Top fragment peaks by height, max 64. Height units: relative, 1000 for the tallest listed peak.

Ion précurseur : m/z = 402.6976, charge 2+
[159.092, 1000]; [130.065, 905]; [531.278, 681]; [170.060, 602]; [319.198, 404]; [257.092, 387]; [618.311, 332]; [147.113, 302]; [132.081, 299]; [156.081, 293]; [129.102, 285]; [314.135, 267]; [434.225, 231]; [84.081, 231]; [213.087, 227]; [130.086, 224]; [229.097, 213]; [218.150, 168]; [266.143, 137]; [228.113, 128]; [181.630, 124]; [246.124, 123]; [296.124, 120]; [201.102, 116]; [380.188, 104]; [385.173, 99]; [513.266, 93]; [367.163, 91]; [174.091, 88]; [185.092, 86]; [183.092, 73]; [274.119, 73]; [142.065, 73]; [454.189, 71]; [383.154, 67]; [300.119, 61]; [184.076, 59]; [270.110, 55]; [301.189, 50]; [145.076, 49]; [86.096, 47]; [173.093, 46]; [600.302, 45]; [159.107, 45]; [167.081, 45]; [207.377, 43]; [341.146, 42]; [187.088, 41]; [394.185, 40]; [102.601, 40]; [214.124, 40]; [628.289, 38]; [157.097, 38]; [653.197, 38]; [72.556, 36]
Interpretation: WSPDTAK
Assignment confidence: very strong
Modifications: none; Formula: C36H53N9O12; Theoretical neutral mass: 803.3814 Da; Mass error: -0.9 ppm; Explained intensity: 56%; Precursor neutral mass: 803.381 Da; Order not fixed by the main ion series: none
Ion assignments: imm. W 159.092, y5 531.278, y3 319.198, y6 618.311, y1 147.113, y1-H2O 129.102, internal PDT 314.135, y4 434.225, imm. K-NH3 84.081, internal PD 213.087, y1-NH3 130.086, y2 218.150, y5++ 266.143, a2 246.124, internal PDT-H2O 296.124, internal PDTA 385.173, y5-H2O 513.266, internal SP 185.092, b2 274.119, internal SPD 300.119, y3-H2O 301.189, internal TA 173.093, y6-H2O 600.302, internal SP-H2O 167.081, precursor-NH3++ 394.185, internal SP-CO 157.097

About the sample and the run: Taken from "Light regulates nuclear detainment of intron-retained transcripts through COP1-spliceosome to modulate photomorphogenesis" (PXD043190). Sample from Arabidopsis thaliana. Recorded for this sample: genotype: DCS3 overexpression (HA tag); treatment: immunoprecipitation bait DCS3 (HA tag). Digestion enzyme: trypsin. Acquisition details: instrument Orbitrap Fusion, fragmentation HCD.